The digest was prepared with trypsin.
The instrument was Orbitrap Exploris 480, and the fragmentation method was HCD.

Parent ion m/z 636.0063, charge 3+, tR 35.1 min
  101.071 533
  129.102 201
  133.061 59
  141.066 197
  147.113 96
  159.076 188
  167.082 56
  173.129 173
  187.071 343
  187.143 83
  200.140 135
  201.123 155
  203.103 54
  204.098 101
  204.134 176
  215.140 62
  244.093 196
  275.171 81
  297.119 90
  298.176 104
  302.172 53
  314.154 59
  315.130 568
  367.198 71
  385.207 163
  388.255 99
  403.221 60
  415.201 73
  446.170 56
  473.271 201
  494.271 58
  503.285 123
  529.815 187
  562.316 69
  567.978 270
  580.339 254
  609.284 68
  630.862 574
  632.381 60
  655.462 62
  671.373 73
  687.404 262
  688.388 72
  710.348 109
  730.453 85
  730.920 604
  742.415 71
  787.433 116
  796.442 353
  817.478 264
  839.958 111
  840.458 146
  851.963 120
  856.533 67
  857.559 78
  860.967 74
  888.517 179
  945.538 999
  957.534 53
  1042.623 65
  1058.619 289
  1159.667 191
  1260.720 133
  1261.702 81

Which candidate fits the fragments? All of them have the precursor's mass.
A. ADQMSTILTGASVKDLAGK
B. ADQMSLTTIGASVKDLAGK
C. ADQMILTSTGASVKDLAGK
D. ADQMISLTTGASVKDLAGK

ADQMSLTTIGASVKDLAGK, candidate B.

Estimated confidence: secure
Matched peaks: immonium Q at 101.07, y1-H2O at 129.10, y1 at 147.11, a2 at 159.08, int SL-CO at 173.13, b2 at 187.07, int LT-CO at 187.14, int SL at 201.12, int TT at 203.10, y2 at 204.13, int LT at 215.14, int DQ at 244.09, y3 at 275.17, b3-H2O at 297.12, int SLT at 302.17, b3 at 315.13, y4 at 388.26, int SLTT at 403.22, b4 at 446.17, y10^2+ at 473.27, y5 at 503.29, y11^2+ at 529.82, y12^2+ at 580.34, y13^2+ at 630.86, y14^2+ at 687.40, y7 at 730.45, y15^2+ at 730.92, y16-H2O^2+ at 787.43, y16^2+ at 796.44, y8 at 817.48, y17-NH3^2+ at 851.96, y9 at 888.52, y10 at 945.54, y11 at 1058.62, y12 at 1159.67, y13 at 1260.72